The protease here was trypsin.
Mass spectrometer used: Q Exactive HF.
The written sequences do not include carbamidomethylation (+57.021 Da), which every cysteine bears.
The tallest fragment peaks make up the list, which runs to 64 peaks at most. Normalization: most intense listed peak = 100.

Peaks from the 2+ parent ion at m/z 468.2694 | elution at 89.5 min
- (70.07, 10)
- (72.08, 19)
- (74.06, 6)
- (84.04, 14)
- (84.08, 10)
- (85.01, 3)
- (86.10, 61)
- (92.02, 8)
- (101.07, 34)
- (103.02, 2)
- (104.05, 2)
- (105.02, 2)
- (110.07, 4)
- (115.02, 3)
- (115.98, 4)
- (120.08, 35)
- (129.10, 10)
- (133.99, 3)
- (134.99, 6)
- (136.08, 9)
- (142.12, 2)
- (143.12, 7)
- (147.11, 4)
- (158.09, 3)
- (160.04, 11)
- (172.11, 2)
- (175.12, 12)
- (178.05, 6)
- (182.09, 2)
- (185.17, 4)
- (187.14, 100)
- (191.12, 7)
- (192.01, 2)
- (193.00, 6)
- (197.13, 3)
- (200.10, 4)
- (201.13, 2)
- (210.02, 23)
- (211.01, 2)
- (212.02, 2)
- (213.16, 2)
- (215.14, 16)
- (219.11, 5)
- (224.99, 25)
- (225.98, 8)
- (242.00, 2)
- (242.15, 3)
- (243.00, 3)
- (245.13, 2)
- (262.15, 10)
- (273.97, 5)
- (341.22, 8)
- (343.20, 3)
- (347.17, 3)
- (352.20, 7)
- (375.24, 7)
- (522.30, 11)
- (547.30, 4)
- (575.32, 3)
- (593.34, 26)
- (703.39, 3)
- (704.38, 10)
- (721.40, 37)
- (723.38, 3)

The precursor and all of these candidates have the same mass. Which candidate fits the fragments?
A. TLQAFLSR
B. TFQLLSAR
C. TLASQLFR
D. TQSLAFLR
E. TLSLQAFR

A
Tally of matched b and y ions: 8 for A, 1 for B, 3 for C, 1 for D and 3 for E.

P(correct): 0.99
Assigned peaks: 74.06 = a(1), 84.04 = immonium Q-NH3, 86.10 = immonium L/I, 101.07 = immonium Q, 120.08 = immonium F, 158.09 = y(1)-NH3, 172.11 = internal QA-CO, 175.12 = y(1), 187.14 = a(2), 191.12 = internal AF-CO, 197.13 = b(2)-H2O, 200.10 = internal QA, 215.14 = b(2), 219.11 = internal AF, 242.15 = internal LQ, 245.13 = y(2)-NH3, 262.15 = y(2), 343.20 = b(3), 347.17 = internal QAF, 352.20 = y(6)-H2O++, 375.24 = y(3), 522.30 = y(4), 593.34 = y(5), 703.39 = y(6)-H2O, 704.38 = y(6)-NH3, 721.40 = y(6)